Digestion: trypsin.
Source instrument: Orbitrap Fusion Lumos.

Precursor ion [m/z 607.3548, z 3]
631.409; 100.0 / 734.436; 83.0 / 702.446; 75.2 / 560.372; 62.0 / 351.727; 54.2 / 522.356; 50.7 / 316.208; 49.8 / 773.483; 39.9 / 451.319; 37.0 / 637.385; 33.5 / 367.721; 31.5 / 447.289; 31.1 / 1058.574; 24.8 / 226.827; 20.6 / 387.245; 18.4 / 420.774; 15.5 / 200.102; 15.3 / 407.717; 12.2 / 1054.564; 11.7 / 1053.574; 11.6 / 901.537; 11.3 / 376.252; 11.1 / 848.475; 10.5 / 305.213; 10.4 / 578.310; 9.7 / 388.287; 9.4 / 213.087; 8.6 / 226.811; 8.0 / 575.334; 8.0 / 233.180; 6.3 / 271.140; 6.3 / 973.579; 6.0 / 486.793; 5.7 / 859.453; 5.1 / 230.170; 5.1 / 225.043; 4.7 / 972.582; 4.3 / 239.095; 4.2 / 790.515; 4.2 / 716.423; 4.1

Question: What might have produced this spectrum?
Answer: [TMTpro]-AAIAAAQANPN[Deamidated]AK[TMTpro] 99%

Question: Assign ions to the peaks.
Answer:
b_4+ 631.409
y_4+ 734.436
b_5+ 702.446
b_3+ 560.372
y_2+ 522.356
b_6+ 773.483
y_1+ 451.319
y_3+ 637.385
y_4++ 367.721
b_2+ 447.289
internal AQ 200.102
b_7+ 901.537
b_1+ 376.252
y_5+ 848.475
intact tag 305.213
internal PN[Deamidated] 213.087
internal AAQ 271.140
b_8+ 972.582
y_4-H2O+ 716.423

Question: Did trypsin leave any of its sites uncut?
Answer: It has none.

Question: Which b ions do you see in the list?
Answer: b1, b2, b3, b4, b5, b6, b7 and b8.